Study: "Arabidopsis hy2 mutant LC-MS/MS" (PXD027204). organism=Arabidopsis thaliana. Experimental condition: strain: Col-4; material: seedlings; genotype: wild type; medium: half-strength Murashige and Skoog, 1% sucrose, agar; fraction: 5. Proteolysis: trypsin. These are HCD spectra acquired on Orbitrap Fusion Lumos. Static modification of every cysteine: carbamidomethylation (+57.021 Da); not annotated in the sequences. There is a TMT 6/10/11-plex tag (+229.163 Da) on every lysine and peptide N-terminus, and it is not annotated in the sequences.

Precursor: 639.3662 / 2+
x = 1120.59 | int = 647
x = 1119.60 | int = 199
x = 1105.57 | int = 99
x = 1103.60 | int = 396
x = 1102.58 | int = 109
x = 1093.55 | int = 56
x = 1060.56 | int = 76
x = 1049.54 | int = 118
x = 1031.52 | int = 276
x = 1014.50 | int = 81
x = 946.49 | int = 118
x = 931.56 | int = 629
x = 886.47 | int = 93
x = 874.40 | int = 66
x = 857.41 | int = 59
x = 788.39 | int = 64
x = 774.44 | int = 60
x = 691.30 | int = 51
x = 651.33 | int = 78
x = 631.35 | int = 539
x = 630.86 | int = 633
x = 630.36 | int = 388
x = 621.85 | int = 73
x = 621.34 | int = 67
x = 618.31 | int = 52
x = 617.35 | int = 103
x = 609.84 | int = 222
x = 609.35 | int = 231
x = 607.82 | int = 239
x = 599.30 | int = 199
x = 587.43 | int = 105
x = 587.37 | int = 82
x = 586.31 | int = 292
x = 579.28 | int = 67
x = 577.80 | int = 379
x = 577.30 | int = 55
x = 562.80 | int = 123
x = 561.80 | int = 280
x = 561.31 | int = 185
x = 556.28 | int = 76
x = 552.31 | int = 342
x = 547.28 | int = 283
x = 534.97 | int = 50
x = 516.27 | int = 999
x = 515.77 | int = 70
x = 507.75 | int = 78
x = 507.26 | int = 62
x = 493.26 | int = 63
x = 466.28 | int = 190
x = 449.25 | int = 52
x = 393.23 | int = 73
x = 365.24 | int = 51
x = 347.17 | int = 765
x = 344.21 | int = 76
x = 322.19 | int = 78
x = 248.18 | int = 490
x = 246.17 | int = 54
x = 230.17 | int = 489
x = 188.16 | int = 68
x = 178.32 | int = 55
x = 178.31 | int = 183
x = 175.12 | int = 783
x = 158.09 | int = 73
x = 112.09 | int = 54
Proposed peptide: KQTDDGR, 0.25; else KQDTDGR, 0.15; else KQDTGDR, 0.10
Two adjacent residues could be the other way round.
Peak annotations, taking the likeliest candidate: 175.12 -> y1; 347.17 -> y3; 630.86 -> precursor-NH3++; 931.56 -> b4; 230.17 -> cleaved tag; 630.36 -> precursor-H2O++; 552.31 -> b6++; 466.28 -> b4++; 587.43 -> b1; 158.09 -> y1-NH3; 112.09 -> R-NH3 immonium; 691.30 -> y6